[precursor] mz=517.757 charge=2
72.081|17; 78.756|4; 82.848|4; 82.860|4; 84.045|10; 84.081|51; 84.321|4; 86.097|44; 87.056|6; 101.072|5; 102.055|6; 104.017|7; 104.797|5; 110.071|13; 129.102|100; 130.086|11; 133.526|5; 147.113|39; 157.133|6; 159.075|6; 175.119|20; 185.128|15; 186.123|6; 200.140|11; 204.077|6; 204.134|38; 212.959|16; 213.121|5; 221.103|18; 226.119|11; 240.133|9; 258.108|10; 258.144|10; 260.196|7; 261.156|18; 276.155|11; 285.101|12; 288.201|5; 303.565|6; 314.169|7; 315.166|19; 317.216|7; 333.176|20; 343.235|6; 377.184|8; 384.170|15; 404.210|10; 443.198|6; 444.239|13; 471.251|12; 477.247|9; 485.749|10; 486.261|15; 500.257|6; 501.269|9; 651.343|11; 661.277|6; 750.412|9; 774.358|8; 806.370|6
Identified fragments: [(147.113, "y1 +K"), (261.156, "y2 +N"), (651.343, "y5 +YNI"), (750.412, "y6 +V"), (444.239, "y7^2+ +H"), (285.101, "b2 +M(+15.99)H"), (384.170, "b3 +V"), (661.277, "b5 +YN"), (774.358, "b6 +I"), (129.102, "y1-H2O"), (130.086, "y1-NH3"), (471.251, "y4-NH3"), (221.103, "b2-CH4SO"), (72.081, "imm V"), (84.081, "imm K-NH3"), (86.097, "imm L/I"), (87.056, "imm N"), (110.071, "imm H")]
Best candidate: M(+15.99)HVYNINK, 99%
Chemical formula: C45H71N13O13S | Explained intensity: 51% | Backbone bonds with an ion: 6 of 7 | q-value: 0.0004 | Protein match: N-acetylated-alpha-linked acidic dipeptidase 2 (NAALAD2, A0AAA9TAD7) | Precursor neutral mass: 1033.499 Da

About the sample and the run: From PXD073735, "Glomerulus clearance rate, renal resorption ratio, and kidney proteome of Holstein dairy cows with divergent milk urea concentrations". Organism of origin: Bos taurus. Sample conditions: strain: German Holstein; material: kidney cortex and medulla; medium: total mixed ration, 15% crude protein. The peptides result from digestion with trypsin. MS instrument: Q Exactive HF.